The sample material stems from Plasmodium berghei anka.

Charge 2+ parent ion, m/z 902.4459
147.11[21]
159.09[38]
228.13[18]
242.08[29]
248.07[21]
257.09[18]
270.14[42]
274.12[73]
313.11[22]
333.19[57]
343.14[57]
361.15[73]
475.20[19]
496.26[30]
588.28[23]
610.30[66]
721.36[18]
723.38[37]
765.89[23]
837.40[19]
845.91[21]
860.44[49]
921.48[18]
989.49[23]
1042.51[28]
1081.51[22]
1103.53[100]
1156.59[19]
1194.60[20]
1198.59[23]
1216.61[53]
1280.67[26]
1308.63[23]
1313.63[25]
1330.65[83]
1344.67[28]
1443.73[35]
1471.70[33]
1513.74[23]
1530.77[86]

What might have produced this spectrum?
IC[+57.0215]SLNLNEHINYWK (prob. 0.99)

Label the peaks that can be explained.
- y1, 147.11
- y2, 333.19
- y3, 496.26
- y4, 610.30
- y5, 723.38
- y6, 860.44
- y7, 989.49
- y8, 1103.53
- y9, 1216.61
- y10, 1330.65
- y11, 1443.73
- y12, 1530.77
- y12²⁺, 765.89
- y13²⁺, 845.91
- b2, 274.12
- b3, 361.15
- b5, 588.28
- b9, 1081.51
- b10, 1194.60
- b11, 1308.63
- b12, 1471.70
- y10-NH3, 1313.63
- y12-NH3, 1513.74
- y13-NH3²⁺, 837.40
- b3-H2O, 343.14
- internal LN, 228.13
- internal C[+57.0215]S, 248.07
- internal C[+57.0215]SLN, 475.20
- imm(W), 159.09

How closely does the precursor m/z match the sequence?
The theoretical m/z is 902.4460, which gives an error of -0.1 ppm.